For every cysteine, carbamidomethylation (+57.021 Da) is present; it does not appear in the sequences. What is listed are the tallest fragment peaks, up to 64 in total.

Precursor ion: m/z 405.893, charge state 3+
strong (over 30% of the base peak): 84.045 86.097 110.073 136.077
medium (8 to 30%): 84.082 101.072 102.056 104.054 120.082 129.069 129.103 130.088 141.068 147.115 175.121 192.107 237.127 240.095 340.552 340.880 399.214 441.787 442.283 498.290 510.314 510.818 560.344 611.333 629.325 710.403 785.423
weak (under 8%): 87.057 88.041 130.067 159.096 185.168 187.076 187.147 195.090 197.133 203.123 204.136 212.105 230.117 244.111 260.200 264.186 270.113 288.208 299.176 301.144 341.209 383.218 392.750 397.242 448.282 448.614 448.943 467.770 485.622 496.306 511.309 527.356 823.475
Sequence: YTQLVDLHAR
Conf.: 0.90
Not ruled out: none in contention
PTMs: none
Elemental formula: C54H86N16O16
Matched intensity: 40%
Bonds covered: 5 of 9
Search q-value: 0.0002
Protein: Phospholipid hydroperoxide glutathione peroxidase GPX4 (GPX4, P36969)
Location: 80-89
Taxon: Homo sapiens
Cleavage: one end was not made by the enzyme
Residues whose order the peaks leave open: Y1-L4, H8-A9
Annotated peaks: 175.121 (y1); 383.218 (y3); 496.306 (y4); 611.333 (y5); 710.403 (y6); 467.770 (y8-17^2); 237.127 (a2); 84.045 (immonium Q-17); 86.097 (immonium L/I); 88.041 (immonium D); 101.072 (immonium Q); 110.073 (immonium H); 136.077 (immonium Y)

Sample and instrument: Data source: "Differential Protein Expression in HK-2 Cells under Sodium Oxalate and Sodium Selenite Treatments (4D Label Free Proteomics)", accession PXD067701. Species of origin: Homo sapiens. Sample conditions: strain: HK-2; material: cells. For digestion, trypsin was used. The instrument was Q Exactive, and the fragmentation method was HCD.